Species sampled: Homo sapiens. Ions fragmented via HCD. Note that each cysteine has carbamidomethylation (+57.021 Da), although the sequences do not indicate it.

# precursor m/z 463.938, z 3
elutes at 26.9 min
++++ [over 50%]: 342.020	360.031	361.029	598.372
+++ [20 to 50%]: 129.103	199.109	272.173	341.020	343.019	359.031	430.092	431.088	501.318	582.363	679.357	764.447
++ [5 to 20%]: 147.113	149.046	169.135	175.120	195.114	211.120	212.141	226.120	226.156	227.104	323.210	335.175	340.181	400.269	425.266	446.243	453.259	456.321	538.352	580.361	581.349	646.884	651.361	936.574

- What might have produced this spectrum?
  PEARPQIPTKPR (99%)

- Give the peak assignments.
  y1 (175.12) | a2 (199.11) | b2 (227.10) | y2 (272.17) | b6 2+ (340.18) | y3 (400.27) | internal-ARPQ (453.26) | y4 (501.32) | y5-H2O (580.36) | y5-NH3 (581.35) | y10 2+ (582.36) | y5 (598.37) | y11 2+ (646.88) | a6 (651.36) | b6 (679.36) | y8 (936.57)

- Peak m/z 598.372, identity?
  The m/z 598.372 peak is y5, meaning the last 5 residues (PTKPR), charge 1+.

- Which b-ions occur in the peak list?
  b2 and b6.

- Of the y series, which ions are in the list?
  y1, y2, y3, y4, y5, y8, y10 and y11.